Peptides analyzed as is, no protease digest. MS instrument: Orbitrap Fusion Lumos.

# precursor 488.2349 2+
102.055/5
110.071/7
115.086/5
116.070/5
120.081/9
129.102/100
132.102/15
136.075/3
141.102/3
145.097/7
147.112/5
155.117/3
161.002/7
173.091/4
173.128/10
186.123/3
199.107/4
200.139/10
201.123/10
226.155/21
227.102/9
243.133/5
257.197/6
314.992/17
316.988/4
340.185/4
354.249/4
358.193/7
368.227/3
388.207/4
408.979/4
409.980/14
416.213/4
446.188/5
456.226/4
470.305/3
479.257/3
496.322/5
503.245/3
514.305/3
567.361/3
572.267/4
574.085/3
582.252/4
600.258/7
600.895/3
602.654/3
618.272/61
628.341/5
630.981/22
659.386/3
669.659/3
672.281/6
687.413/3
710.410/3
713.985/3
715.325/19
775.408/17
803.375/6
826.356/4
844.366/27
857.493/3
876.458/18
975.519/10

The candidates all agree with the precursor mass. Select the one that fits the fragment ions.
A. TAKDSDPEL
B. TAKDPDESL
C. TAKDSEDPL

TAKDSDPEL, listed as A. Matched b and y fragment ions: 9 for A, 5 for B and 6 for C.

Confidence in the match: 99%
Peaks accounted for: imm(E) 102.055, y1 132.102, a2 145.097, b2 173.091, y2-H2O 243.133, y3-H2O 340.185, y3 358.193, b4 416.213, internal-KDSD 446.188, b5 503.245, b6-H2O 600.258, b6 618.272, b7 715.325, y7 803.375, b8-H2O 826.356, b8 844.366